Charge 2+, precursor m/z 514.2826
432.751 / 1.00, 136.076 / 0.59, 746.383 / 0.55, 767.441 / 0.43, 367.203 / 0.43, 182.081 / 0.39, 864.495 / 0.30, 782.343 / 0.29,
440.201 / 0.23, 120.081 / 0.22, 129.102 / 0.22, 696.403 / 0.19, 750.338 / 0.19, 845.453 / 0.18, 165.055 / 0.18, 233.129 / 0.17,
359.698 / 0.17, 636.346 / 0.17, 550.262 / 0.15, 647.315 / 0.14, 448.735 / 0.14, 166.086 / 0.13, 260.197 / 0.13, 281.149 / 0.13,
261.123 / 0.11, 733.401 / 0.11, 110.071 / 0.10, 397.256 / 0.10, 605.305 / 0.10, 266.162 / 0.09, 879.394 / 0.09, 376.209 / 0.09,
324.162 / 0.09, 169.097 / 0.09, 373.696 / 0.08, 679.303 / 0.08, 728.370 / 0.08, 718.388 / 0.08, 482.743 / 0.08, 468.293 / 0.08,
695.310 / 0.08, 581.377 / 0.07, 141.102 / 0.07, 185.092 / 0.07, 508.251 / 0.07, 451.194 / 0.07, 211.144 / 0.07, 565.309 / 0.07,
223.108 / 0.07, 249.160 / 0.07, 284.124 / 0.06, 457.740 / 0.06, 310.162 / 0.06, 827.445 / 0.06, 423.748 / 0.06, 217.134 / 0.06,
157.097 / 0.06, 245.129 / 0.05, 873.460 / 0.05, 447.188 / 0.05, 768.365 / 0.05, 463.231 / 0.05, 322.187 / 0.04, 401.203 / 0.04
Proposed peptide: YPADLAHKI
Confidence in the match: 0.99
Calculated monoisotopic mass: 1026.5498 Da | Mass error: +0.8 ppm | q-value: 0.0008 | Observed mass: 1026.551 Da | Order not fixed by the main ion series: none
Annotation: 260.20 = y2 | 397.26 = y3 | 468.29 = y4 | 581.38 = y5 | 696.40 = y6 | 767.44 = y7 | 864.50 = y8 | 432.75 = y8(2+) | 261.12 = b2 | 447.19 = b4 | 768.37 = b7 | 448.74 = b8(2+) | 423.75 = y8-H2O(2+) | 233.13 = a2 | 284.12 = int. PAD | 322.19 = int. LAH | 605.31 = int. PADLAH | 110.07 = immonium H | 136.08 = immonium Y

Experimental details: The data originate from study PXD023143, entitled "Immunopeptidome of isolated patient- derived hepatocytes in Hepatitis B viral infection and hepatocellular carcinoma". Sampled organism(s): Homo sapiens. Prep note: protease digestion skipped. The mass spectrometer used was Orbitrap Fusion Lumos, with HCD as the fragmentation method.